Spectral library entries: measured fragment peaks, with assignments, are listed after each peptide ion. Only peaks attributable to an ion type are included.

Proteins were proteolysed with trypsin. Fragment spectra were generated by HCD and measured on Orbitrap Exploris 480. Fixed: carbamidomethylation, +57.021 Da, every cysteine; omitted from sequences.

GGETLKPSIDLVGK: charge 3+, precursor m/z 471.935
102.055 32 imm. E
115.050 28 b2
129.102 100 y1-H2O
130.086 26 y1-NH3
147.113 21 y1
186.124 8 y2-H2O
204.134 22 y2
244.093 11 b3
303.202 13 y3
414.746 13 y8^2+
416.289 9 y4
478.793 12 y9^2+
531.314 18 y5
585.861 13 y11^2+
731.430 36 y7
828.483 46 y8
Posterior probability: 0.99

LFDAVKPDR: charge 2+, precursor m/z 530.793
120.081 42 imm. F
175.119 33 y1
233.164 55 a2
261.159 18 b2
263.102 6 internal FD
334.141 7 internal FDA
343.204 15 y6^2+
376.187 25 b3
387.199 27 y3
400.715 29 y7^2+
447.222 13 b4
474.250 55 y8^2+
515.293 37 y4
522.273 5 parent-NH3^2+
614.365 30 y5
685.398 31 y6
800.425 100 y7
947.492 26 y8
Posterior probability: 0.99

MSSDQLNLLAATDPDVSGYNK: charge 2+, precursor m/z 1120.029
129.102 4 y1-H2O
261.156 9 y2
341.221 6 internal LNL
418.156 7 internal SSDQ
421.138 4 b4
424.219 5 y3
481.238 12 y4
549.196 12 b5
568.271 34 y5
644.275 5 b6-H2O
662.273 14 b6
667.340 14 y6
776.319 12 b7
861.412 6 y8-H2O
862.399 7 y8-NH3
872.382 15 b8-NH3
879.419 100 y8
889.408 35 b8
977.431 4 y9-NH3
984.482 5 b9-H2O
985.469 11 b9-NH3
994.448 25 y9
1002.487 14 b9
1073.531 9 b10
1095.500 41 y10
1144.573 6 b11
1166.532 63 y11
1219.565 6 y12-H2O
1237.568 93 y12
1350.652 55 y13
1463.743 18 y14
1577.775 24 y15
Posterior probability: 0.99

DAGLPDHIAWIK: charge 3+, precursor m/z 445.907
110.071 13 imm. H
129.102 32 y1-H2O
130.086 16 y1-NH3
147.113 36 y1
159.076 100 a2
159.090 6 imm. W
187.071 31 b2
244.092 16 b3
260.197 10 y2
350.145 8 internal PDH
371.208 4 internal IAW
384.232 17 y6^2+
441.745 7 y7^2+
463.228 5 internal LPDH
481.267 11 y8-H2O^2+
490.271 85 y8^2+
517.315 12 y4
534.270 7 internal PDHIA
575.325 10 y10^2+
720.348 14 internal PDHIAW
767.455 12 y6
882.484 8 y7
979.536 20 y8
Posterior probability: 0.99